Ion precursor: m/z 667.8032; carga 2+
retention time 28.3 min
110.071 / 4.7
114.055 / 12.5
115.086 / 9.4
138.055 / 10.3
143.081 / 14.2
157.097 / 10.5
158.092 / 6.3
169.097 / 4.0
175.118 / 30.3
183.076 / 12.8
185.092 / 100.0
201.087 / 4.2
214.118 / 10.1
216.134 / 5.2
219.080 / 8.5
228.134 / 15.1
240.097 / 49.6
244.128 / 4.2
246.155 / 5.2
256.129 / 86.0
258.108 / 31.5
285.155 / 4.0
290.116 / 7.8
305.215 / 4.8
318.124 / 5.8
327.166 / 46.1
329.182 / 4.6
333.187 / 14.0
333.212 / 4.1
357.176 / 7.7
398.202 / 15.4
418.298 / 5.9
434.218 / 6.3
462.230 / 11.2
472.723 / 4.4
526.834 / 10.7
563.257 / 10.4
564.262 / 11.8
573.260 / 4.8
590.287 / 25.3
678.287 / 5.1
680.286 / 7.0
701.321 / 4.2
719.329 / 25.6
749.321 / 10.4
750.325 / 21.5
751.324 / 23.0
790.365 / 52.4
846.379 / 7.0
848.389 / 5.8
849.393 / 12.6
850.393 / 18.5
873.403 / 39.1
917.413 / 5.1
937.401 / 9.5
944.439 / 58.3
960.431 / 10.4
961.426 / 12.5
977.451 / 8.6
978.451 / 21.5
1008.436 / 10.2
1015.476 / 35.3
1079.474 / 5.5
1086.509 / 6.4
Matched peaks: 114.055 [b1]; 115.086 [int(AA-CO)]; 143.081 [int(AA)]; 157.097 [a2]; 158.092 [y1-NH3]; 175.118 [y1]; 183.076 [int(AE-H2O)]; 185.092 [b2]; 201.087 [int(AE)]; 214.118 [int(AAA)]; 219.080 [int(AM[Oxidation])]; 228.134 [a3]; 240.097 [int(EQ-H2O)]; 246.155 [y2]; 256.129 [b3]; 258.108 [int(EQ)]; 285.155 [int(AAAA)]; 290.116 [int(AAM[Oxidation])]; 327.166 [b4]; 333.187 [y3]; 398.202 [b5]; 462.230 [y4]; 573.260 [y5-NH3]; 590.287 [y5]; 701.321 [y6-H2O]; 719.329 [y6]; 790.365 [y7]; 873.403 [y8-CH4SO]; 937.401 [y8]; 944.439 [y9-CH4SO]; 1008.436 [y9]; 1015.476 [y10-CH4SO]; 1079.474 [y10]; 1086.509 [y11-CH4SO]
First choice: [Acetyl]-AAAAAM[Oxidation]AEQESAR
Est. probability: 99%
Other possibilities: none close
PTMs: acetylation on the N-terminus and oxidation on M6
Chemical formula: C52H87N17O22S
Error: -1.0 ppm
Cleavages seen: 12 of 12
Stretches of unproven order: none

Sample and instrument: The analysed material came from Homo sapiens. Conditions of this sample: material: cells. The protease here was trypsin. Fragmentation used: HCD.